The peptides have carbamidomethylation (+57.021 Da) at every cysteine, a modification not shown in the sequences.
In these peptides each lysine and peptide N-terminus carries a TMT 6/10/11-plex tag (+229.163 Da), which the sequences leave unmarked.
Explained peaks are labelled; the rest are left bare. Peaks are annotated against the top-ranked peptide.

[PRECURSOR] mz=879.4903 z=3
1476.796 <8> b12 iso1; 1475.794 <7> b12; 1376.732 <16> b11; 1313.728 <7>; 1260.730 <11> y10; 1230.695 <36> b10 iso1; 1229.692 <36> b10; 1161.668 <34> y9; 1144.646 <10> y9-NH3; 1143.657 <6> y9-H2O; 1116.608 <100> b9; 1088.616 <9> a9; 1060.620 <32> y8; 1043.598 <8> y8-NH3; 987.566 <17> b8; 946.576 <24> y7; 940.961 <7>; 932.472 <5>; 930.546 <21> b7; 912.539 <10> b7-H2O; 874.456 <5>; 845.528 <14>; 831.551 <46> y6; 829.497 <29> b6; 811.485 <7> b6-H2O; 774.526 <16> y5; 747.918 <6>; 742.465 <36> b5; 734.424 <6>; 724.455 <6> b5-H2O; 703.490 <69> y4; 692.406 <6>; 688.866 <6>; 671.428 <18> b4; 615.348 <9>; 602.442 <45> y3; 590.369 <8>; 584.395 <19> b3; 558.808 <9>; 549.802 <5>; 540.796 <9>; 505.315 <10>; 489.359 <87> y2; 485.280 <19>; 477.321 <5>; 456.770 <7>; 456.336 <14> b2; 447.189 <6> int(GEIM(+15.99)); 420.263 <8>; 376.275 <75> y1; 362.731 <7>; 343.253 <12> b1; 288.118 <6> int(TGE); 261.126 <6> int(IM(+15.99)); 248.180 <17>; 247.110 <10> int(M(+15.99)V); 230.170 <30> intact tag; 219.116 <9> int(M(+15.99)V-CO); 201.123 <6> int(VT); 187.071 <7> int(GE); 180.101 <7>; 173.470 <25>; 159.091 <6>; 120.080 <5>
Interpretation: ILQSASTGEIM(+15.99)VTNDGATILK (confidence 99%)
Chemical formula: C108[13C]8H200N26[15N]2O38S | Error: -0.7 ppm | Share of listed intensity explained: 81% | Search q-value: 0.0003 | From protein: T-complex protein 1 subunit beta (CTHT_0000220, G0RXS5) | Observed mass: 2635.449 Da | Order not fixed by the main ion series: none

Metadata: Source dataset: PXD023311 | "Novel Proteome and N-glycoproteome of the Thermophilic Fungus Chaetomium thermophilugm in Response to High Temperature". The material is from Thermochaetoides thermophila. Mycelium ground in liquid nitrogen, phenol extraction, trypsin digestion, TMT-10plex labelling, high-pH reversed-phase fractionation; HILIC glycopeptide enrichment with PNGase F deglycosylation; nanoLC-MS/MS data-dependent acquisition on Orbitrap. Proteins were proteolysed with trypsin. The instrument in this experiment was Q Exactive Plus; ions were fragmented by HCD.